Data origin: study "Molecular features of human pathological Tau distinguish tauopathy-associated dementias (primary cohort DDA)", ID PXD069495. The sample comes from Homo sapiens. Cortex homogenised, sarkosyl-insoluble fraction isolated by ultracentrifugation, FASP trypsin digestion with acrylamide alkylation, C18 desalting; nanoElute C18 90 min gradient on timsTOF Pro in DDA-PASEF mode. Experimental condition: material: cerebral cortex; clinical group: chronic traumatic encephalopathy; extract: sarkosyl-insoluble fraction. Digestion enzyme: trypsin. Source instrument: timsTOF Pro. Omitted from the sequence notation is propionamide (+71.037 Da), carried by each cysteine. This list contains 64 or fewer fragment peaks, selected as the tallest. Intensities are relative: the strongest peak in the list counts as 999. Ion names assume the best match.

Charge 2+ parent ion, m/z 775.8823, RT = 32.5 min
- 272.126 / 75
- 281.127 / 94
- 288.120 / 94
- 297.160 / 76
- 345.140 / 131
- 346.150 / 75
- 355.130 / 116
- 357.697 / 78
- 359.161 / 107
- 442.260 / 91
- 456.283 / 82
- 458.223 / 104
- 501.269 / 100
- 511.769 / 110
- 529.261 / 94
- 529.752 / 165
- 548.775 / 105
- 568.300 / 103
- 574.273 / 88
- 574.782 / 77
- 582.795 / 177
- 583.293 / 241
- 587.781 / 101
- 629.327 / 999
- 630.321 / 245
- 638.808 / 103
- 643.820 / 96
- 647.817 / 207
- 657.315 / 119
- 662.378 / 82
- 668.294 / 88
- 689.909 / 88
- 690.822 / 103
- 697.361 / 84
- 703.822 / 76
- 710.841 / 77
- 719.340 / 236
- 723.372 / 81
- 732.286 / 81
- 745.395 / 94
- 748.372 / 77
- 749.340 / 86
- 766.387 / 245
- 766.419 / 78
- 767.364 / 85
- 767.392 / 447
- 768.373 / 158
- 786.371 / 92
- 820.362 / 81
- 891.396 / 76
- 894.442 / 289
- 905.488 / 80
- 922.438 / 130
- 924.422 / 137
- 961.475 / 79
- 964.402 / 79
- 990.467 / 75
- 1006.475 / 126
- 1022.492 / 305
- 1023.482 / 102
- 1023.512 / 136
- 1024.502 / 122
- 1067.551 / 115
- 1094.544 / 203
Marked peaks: int EAA = 272.126, int SEA = 288.120, int GSEA = 345.140, b5 = 458.223, a6 = 501.269, b6 = 529.261, y10-NH3^2 = 574.273, y10^2 = 582.795, y10^2 isotope = 583.293, y5 = 629.327, y11-NH3^2 = 638.808, b7 = 657.315, y12^2 = 690.822, y13^2 = 719.340, y6-H2O = 748.372, y6 = 766.387, precursor-NH3^2 = 767.364, y7 = 894.442, b9 = 922.438, y8 = 1022.492
Peptide matches: {"LGSEAAQQHPEEVR": "99%"}
Molecular formula: C64H103N21O24 | Theoretical neutral mass: 1549.7485 Da | Precursor error: +1.0 ppm | Backbone bonds with an ion: 8 of 13 | Measured neutral mass: 1549.750 Da